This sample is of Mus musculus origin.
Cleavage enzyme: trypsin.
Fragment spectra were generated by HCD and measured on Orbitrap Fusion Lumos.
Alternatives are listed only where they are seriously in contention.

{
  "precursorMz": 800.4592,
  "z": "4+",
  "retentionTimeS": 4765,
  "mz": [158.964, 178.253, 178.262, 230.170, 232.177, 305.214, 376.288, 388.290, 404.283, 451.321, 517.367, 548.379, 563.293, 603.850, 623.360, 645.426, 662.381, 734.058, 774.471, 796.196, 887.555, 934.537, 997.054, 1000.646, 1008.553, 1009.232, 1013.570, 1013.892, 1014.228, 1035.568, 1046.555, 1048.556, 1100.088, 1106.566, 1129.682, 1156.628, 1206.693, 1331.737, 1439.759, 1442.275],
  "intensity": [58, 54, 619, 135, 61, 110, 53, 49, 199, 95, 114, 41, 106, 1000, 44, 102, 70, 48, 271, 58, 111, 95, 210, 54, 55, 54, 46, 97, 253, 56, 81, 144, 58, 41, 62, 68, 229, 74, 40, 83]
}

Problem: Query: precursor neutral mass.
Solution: 3197.808 Da. Working: subtract the proton mass 1.00728 from the m/z, then multiply by 4.

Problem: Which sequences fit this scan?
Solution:
1) [TMTpro]-VLQEILESDGK[TMTpro]GDPNK[TMTpro]PSGFR (99%)

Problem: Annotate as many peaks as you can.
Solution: 603.850 (y(8)++), 774.471 (b(4)), 1206.693 (y(8)), 997.054 (b(13)++), 404.283 (b(1)), 517.367 (b(2)), 887.555 (b(5)), 305.214 (tag ion), 563.293 (y(5)), 645.426 (b(3)), 934.537 (y(12)++), 1331.737 (b(9)), 662.381 (internal-DGK[TMTpro]G), 1156.628 (y(16)++), 1129.682 (b(7)), 796.196 (prec-NH3++++), 1100.088 (y(15)++), 1035.568 (y(14)++), 1000.646 (b(6)), 376.288 (a(1)), 623.360 (y(12)+++)